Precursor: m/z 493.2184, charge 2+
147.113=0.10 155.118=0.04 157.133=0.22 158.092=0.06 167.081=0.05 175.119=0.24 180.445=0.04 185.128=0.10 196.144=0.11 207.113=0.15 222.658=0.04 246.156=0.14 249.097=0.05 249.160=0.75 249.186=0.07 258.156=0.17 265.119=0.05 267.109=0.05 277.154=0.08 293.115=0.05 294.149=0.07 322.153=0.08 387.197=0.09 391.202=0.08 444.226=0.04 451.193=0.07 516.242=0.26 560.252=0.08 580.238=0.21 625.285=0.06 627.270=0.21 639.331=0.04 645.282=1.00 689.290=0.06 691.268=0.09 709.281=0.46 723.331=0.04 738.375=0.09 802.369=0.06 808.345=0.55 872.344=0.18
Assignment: LYEEEM[Oxidation]R [99%]
PTMs: oxidation on M6
Chemical formula: C41H64N10O16S
Calculated mass: 984.4222 Da
Mass error: -0.0 ppm
Backbone bonds with an ion: 6 of 6
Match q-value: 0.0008
Fragment matches: y1-NH3 (158.09), y1 (175.12), a2 (249.16), y2-CH4SO (258.16), b2 (277.15), y2 (322.15), y3-CH4SO (387.20), y3 (451.19), y4-CH4SO (516.24), y4 (580.24), y5-CH4SO (645.28), y5-H2O (691.27), y5 (709.28), y6-CH4SO (808.35), y6 (872.34)

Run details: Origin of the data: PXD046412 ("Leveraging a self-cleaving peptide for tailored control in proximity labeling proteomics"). Organism: Homo sapiens. Conditions of this sample: material: cells; extract: streptavidin pull-down of biotinylated proteins. The proteins had been digested by trypsin. The mass spectrometer used for acquisition was Q Exactive HF. Fragment m/z values are singly charged equivalents where a charge could be assigned, and as recorded otherwise.